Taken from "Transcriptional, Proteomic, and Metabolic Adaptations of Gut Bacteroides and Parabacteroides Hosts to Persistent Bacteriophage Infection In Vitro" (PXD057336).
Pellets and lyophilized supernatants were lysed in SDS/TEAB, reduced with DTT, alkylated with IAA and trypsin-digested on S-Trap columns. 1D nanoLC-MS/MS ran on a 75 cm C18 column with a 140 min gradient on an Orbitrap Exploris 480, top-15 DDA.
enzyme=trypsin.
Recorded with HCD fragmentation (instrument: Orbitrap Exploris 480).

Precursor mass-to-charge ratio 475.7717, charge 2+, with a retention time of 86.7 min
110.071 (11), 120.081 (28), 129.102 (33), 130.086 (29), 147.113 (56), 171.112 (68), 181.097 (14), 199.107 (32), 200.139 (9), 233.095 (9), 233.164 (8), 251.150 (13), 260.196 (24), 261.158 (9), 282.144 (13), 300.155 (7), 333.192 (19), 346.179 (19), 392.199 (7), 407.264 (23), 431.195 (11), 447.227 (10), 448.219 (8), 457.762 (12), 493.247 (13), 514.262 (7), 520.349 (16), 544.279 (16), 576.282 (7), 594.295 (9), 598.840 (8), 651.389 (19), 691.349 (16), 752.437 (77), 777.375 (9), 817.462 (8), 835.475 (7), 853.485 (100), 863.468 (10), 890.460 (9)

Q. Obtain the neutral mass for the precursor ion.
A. M = (m/z − 1.00728) × 2 = 949.529 Da.

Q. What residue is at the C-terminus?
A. That is lysine (K).

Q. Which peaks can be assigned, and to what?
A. 853.485 [y7]; 752.437 [y6]; 171.112 [a2]; 147.113 [y1]; 129.102 [y1-H2O]; 199.107 [b2]; 130.086 [y1-NH3]; 120.081 [imm F]; 260.196 [y2]; 407.264 [y3]; 346.179 [TML internal]; 651.389 [y5]; 544.279 [b5]; 691.349 [b6]; 520.349 [y4]; 181.097 [b2-H2O]; 493.247 [TMLF internal]; 282.144 [b3-H2O]; 431.195 [b4]; 447.227 [TTML internal]; 233.095 [TM internal]; 261.158 [LF internal]; 233.164 [LF-CO internal]; 300.155 [b3]; 835.475 [y7-H2O]; 392.199 [MLF internal]

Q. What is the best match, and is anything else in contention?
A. PTTMLFIK
ID confidence: near certain

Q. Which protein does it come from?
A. DUF5017 domain-containing protein (DWZ32_12155, A0AB37MBX6, Bacteroides intestinalis), residues 641 to 648 (other genes whose proteins hold it: 2).

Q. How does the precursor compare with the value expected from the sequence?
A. m/z calculated: 475.7726. Resulting error: -1.9 ppm.

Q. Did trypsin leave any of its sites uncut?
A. There are none.